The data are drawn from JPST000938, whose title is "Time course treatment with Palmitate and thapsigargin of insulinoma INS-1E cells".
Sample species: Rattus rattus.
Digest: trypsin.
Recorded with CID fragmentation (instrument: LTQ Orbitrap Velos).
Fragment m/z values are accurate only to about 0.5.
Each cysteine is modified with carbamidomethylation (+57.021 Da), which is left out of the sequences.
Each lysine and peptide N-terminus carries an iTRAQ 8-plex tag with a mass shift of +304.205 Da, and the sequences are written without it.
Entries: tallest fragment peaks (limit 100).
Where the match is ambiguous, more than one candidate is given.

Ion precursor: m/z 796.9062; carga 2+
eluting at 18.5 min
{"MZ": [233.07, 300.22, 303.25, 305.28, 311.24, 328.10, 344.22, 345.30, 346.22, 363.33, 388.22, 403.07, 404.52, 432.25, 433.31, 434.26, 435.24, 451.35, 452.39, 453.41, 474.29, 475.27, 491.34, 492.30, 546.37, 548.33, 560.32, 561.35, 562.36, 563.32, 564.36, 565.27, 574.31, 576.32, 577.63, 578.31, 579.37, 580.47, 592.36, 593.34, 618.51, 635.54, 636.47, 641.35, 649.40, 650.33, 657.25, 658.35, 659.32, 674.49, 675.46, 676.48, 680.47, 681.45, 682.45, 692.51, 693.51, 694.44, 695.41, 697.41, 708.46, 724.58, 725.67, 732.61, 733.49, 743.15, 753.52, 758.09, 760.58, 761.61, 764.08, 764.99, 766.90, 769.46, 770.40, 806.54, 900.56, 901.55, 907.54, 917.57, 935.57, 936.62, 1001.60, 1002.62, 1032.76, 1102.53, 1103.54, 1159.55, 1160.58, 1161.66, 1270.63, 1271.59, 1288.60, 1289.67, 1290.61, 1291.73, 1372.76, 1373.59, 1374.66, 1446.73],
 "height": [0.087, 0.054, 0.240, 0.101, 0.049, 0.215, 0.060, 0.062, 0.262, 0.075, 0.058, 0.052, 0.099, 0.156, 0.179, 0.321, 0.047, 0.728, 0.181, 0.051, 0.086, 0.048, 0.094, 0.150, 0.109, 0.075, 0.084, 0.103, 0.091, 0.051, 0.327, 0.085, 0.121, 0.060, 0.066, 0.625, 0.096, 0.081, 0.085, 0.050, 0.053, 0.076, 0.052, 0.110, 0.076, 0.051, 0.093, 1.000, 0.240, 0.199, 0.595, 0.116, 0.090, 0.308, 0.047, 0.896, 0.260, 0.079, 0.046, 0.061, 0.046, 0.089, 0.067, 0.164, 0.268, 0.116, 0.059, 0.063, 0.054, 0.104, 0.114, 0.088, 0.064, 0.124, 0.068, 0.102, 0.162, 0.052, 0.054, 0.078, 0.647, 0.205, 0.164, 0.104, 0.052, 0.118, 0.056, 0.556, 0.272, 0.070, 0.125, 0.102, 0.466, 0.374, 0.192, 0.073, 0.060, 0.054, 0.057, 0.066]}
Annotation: 303.25 -> y2; 432.25 -> y3; 434.26 -> b1; 435.24 -> b1 isotope; 474.29 -> b2-17; 491.34 -> b2; 561.35 -> y4; 564.36 -> a3; 574.31 -> b3-18; 592.36 -> b3; 641.35 -> y5-17; 658.35 -> y5; 659.32 -> y5 isotope; 675.46 -> b4-18; 676.48 -> b4-18 isotope; 806.54 -> b5; 900.56 -> y7; 901.55 -> y7 isotope; 907.54 -> a6; 917.57 -> b6-18; 935.57 -> b6; 936.62 -> b6 isotope; 1001.60 -> y8; 1002.62 -> y8 isotope; 1102.53 -> y9; 1103.54 -> y9 isotope; 1159.55 -> y10; 1160.58 -> y10 isotope; 1161.66 -> b8
Sequence: EGTTLEPEEQR (confidence 0.99)
Modified residues: only the fixed ones | Formula: C59[13C]7H109N18[15N]O26 | Theoretical neutral mass: 1591.7996 Da | Mass error: -1.1 ppm | Cleavages seen: 9 of 10 | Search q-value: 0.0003 | Observed mass: 1591.798 Da